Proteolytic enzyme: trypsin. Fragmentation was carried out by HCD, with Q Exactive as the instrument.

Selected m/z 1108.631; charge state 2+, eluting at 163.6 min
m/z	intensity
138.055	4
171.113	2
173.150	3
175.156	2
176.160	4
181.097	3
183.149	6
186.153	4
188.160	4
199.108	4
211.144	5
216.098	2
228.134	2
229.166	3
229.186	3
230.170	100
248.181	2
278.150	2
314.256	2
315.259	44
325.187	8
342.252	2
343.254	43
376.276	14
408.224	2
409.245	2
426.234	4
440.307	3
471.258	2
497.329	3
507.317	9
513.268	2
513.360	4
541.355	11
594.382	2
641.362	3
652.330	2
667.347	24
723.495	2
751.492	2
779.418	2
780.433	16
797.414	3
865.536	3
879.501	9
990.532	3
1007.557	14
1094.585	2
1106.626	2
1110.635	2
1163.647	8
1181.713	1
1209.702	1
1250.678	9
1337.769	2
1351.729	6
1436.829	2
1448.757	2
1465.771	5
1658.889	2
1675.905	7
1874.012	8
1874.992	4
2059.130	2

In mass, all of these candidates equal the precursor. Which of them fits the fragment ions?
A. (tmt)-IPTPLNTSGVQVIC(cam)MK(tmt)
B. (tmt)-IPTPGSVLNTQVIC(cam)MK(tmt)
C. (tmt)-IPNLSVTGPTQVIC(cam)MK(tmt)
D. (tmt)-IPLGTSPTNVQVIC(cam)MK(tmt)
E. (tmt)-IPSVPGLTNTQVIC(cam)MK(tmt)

A, namely (tmt)-IPTPLNTSGVQVIC(cam)MK(tmt). b and y ions with a match: 22 for A, 14 for B, 12 for C, 14 for D and 12 for E.

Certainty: firm
Peak assignments: intact tag (230.17) | a1 (315.26) | b1 (343.25) | y3 (667.35) | y4 (780.43) | y1 (376.28) | y6 (1007.56) | b3 (541.36) | y9 (1250.68) | y5 (879.50) | y2 (507.32) | y8 (1163.65) | internal-PLN (325.19) | y15 (1874.01) | y13 (1675.91) | y10 (1351.73) | internal-PL-28 (183.15) | y11 (1465.77) | internal-PL (211.14) | a3 (513.36) | internal-PT (199.11) | internal-TPLN (426.23) | internal-PT-18 (181.10) | b2 (440.31) | b6 (865.54) | y6-17 (990.53) | internal-PT-28 (171.11) | b5 (751.49) | y13-17 (1658.89) | internal-NT (216.10) | b11 (1337.77) | y7 (1106.63) | b9 (1110.64) | internal-LN (228.13) | b12 (1436.83) | y11-17 (1448.76) | internal-PLNTS (513.27) | a5 (723.50) | internal-PTPL (409.25) | b10 (1209.70) | a10 (1181.71)